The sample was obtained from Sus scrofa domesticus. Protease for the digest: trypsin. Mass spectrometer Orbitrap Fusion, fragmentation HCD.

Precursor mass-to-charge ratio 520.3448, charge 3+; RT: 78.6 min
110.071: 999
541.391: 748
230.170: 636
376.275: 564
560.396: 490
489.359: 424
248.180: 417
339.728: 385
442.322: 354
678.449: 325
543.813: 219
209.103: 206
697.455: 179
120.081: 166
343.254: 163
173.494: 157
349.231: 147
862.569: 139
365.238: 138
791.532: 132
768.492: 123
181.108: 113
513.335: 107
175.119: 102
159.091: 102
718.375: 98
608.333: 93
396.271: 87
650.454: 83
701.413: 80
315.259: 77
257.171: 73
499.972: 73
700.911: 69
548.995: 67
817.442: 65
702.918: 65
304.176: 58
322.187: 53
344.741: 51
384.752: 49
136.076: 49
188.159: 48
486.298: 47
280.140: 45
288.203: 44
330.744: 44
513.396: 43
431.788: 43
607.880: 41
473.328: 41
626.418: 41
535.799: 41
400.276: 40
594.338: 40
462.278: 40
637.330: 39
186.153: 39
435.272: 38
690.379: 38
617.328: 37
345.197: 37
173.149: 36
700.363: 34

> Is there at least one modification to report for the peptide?
Yes, this peptide has a TMT 6/10/11-plex tag on the N-terminus and a TMT 6/10/11-plex tag on K10.

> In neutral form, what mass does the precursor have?
It is 1558.013 Da, since (m/z − 1.00728) × 3 gives that value.

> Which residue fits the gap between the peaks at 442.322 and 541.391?
The gap comes to 99.069. The residue that fits is valine (V), residue mass 99.068.

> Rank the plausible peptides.
[+229.1629]-IVVHLAHALK[+229.1629]
Reliability: 0.99
Alternatives: -

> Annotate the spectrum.
376.275 -> y1; 489.359 -> y2; 560.396 -> y3; 697.455 -> y4; 349.231 -> y4++; 768.492 -> y5; 384.752 -> y5++; 343.254 -> b1; 442.322 -> b2; 541.391 -> b3; 678.449 -> b4; 339.728 -> b4++; 791.532 -> b5; 396.271 -> b5++; 862.569 -> b6; 431.788 -> b6++; 315.259 -> a1; 513.396 -> a3; 650.454 -> a4; 181.108 -> int. AH-CO; 209.103 -> int. AH; 280.140 -> int. AHA; 322.187 -> int. HLA; 110.071 -> imm H; 230.170 -> tag ion

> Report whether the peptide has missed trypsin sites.
None.